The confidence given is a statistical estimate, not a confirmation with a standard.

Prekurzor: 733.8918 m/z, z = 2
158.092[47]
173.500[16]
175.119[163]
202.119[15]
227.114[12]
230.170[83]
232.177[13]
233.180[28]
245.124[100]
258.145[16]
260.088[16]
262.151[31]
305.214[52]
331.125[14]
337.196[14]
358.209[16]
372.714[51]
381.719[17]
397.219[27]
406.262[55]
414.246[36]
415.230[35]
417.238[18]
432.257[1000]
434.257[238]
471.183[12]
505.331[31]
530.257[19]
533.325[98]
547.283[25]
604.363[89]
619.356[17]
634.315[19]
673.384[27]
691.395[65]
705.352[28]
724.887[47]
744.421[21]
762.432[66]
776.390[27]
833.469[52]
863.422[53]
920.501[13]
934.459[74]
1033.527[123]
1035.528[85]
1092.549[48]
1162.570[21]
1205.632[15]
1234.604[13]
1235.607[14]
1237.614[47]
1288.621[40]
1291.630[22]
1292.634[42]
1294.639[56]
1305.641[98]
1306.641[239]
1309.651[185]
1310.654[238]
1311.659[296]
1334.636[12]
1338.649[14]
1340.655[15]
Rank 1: (tmtpro)-EVASAASDGLSR (99%)
Precursor error: -0.5 ppm
Bonds covered: 11 of 11
Observed mass: 1465.769 Da
Residues whose order the peaks leave open: none
Assignments: 432.257 (y4) | 434.257 (b1) | 175.119 (y1) | 1033.527 (y11) | 245.124 (y2-NH3) | 533.325 (b2) | 604.363 (b3) | 1035.528 (b8) | 934.459 (y10) | 762.432 (b5) | 691.395 (b4) | 406.262 (a1) | 863.422 (y9) | 833.469 (b6) | 305.214 (whole tag) | 1092.549 (b9) | 158.092 (y1-NH3) | 724.887 (parent-H2O++) | 414.246 (y4-H2O) | 415.230 (y4-NH3) | 505.331 (a2) | 262.151 (y2) | 705.352 (y7) | 673.384 (b4-H2O) | 776.390 (y8) | 547.283 (y5) | 744.421 (b5-H2O) | 530.257 (y5-NH3) | 634.315 (y6) | 258.145 (internal VAS) | 260.088 (internal SDG) | 358.209 (y3-NH3) | 1205.632 (b10) | 331.125 (internal ASDG) | 920.501 (b7)

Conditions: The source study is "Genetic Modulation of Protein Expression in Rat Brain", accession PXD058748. Material from Rattus norvegicus was analysed. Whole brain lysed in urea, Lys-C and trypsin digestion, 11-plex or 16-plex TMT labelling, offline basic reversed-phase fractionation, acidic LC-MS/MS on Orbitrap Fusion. Recorded for this sample: material: whole brain. The digestion used trypsin. Instrument = Orbitrap Fusion; fragmentation = HCD.